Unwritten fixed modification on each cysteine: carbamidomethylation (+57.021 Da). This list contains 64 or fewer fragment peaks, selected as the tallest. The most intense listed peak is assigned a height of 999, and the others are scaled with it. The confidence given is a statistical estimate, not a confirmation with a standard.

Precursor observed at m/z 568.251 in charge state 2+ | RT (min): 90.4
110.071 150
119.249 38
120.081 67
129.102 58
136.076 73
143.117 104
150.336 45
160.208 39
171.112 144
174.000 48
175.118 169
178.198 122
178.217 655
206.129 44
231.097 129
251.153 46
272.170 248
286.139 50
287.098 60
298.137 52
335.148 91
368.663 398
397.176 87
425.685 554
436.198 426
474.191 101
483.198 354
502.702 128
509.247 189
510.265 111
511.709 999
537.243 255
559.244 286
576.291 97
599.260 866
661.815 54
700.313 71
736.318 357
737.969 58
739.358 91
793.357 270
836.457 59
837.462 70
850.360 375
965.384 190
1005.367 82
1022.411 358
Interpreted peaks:
175.118 y1 +R
335.148 y2 +C
436.198 y3 +T
599.260 y4 +Y
736.318 y5 +H
368.663 y5++
397.176 y6++ +G
850.360 y7 +G
425.685 y7++
965.384 y8 +D
483.198 y8++
1022.411 y9 +G
511.709 y9++
171.112 b2 +LG
286.139 b3 +D
537.243 b6 +GGH
700.313 b7 +Y
474.191 y8-H2O++
502.702 y9-H2O++
143.117 a2
509.247 a6
559.244 precursor-H2O++
287.098 int(GDGG)
110.071 immonium H
136.076 immonium Y
Interpretation: LGDGGHYTCR [0.99]
Modified residues: only the fixed ones; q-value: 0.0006; Taxon: Macaca mulatta; Precursor neutral mass: 1134.487 Da; Specificity: one end was not made by the enzyme

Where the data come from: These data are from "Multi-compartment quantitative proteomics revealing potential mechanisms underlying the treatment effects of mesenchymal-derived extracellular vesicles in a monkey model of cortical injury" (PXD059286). The sample was sourced from Macaca mulatta. The proteins were cleaved with trypsin. Instrument: Orbitrap Fusion Lumos, HCD.